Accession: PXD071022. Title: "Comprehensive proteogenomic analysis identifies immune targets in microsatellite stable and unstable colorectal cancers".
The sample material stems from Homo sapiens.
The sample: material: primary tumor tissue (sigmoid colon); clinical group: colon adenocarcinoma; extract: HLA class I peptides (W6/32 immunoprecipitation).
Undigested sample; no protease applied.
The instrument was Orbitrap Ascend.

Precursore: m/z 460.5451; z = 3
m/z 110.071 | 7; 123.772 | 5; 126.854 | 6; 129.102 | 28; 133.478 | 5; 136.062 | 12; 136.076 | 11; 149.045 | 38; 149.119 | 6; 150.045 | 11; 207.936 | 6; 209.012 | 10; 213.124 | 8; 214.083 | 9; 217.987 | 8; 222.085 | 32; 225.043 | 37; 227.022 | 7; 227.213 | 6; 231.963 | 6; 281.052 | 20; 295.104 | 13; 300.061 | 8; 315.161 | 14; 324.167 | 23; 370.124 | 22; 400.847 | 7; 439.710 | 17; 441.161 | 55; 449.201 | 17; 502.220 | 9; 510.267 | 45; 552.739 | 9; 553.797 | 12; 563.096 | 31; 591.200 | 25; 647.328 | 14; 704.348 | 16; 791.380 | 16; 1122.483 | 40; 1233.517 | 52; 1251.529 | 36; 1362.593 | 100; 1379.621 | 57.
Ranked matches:
1. KEEDSSGHTRAY, probability 0.99
Calculated mass: 1378.6113 Da
Share of listed intensity explained: 40%
Bonds covered: 7 of 11
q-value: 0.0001
Protein match: DNA mismatch repair protein Msh6 (MSH6, P52701)
Position in protein: 545-556
Species: Homo sapiens
Measured neutral mass: 1378.613 Da
Annotated peaks: 110.071 is H immonium, 136.076 is Y immonium, 315.161 is y5-H2O++, 324.167 is y5++, 439.710 is y8++, 502.220 is b4, 510.267 is y4, 552.739 is y10-H2O++, 647.328 is y5, 704.348 is y6, 791.380 is y7, 1122.483 is y10, 1233.517 is y11-H2O, 1251.529 is y11, 1379.621 is prec